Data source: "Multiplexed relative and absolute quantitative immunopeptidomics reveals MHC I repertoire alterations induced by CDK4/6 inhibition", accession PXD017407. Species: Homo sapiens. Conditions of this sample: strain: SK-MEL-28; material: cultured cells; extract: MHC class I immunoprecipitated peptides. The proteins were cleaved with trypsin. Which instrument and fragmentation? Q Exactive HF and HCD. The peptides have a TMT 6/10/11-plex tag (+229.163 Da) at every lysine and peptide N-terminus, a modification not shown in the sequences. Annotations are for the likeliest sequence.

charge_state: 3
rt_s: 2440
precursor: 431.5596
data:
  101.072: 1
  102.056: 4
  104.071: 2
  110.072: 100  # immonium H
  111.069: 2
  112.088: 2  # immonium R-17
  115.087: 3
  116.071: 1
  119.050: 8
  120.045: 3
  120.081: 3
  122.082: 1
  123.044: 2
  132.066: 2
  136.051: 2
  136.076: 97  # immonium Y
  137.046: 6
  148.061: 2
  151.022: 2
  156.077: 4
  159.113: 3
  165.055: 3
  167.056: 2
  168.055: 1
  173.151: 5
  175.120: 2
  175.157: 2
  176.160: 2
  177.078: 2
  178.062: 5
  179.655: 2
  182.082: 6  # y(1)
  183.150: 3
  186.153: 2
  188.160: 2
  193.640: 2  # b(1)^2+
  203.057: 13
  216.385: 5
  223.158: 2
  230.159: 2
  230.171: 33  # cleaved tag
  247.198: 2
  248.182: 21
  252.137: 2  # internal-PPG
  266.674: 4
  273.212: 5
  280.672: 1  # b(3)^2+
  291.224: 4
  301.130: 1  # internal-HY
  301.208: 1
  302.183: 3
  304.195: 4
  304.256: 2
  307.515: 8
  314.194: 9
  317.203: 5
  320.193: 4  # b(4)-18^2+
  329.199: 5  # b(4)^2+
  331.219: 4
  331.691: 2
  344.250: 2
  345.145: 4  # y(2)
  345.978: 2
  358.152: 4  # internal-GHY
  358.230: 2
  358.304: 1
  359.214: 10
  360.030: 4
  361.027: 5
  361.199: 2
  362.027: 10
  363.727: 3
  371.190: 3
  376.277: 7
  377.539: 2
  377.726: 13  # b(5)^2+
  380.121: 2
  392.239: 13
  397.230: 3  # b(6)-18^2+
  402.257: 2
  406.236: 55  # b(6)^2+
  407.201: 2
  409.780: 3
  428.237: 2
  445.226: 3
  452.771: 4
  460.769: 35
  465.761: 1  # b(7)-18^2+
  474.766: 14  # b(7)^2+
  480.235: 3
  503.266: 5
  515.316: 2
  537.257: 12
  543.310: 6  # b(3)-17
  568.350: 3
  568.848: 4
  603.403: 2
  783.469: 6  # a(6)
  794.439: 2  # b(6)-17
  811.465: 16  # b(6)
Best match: RSSPPGHYY, probability 0.98
Modified residues: only the fixed ones
Elemental formula: C56[13C]4H86N15[15N]O16
Error: +4.4 ppm
Explained intensity: 53%
Bond coverage: 7 of 8
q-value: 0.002
Species: Homo sapiens
Termini: one end was not made by the enzyme
Residues whose order the peaks leave open: none